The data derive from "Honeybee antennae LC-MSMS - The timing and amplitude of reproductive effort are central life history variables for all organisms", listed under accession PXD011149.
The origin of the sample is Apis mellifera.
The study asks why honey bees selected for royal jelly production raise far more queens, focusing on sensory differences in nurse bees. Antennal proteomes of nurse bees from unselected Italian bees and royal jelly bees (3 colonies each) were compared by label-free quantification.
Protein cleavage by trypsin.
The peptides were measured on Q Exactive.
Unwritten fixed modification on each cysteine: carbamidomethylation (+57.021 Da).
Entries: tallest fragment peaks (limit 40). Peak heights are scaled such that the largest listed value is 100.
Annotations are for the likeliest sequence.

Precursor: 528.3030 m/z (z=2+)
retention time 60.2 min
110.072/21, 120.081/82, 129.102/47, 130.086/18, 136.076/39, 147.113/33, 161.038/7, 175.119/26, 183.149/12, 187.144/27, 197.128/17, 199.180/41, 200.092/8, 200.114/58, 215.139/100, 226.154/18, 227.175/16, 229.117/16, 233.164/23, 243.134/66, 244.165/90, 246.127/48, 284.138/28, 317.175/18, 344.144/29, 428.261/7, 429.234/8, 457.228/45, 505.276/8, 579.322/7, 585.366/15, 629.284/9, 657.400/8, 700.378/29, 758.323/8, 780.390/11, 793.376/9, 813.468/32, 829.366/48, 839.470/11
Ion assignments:
| m/z | ion |
|---|---|
| 147.113 | y1 |
| 244.165 | y2 |
| 585.366 | y5 |
| 700.378 | y6 |
| 813.468 | y7 |
| 243.134 | b2 |
| 129.102 | y1-H2O |
| 130.086 | y1-NH3 |
| 226.154 | y2-H2O |
| 215.139 | a2 |
| 344.144 | internal DVE |
| 457.228 | internal EIDV |
Candidate: LEIDVEIPK
Confidence: confident
Modifications: none
Elemental formula: C48H82N10O16
Mass error: +0.4 ppm
Intensity explained: 46%
Backbone bonds with an ion: 5 of 8
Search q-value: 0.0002
Precursor neutral mass: 1054.591 Da
Stretches of unproven order: L1-E2, V5-I7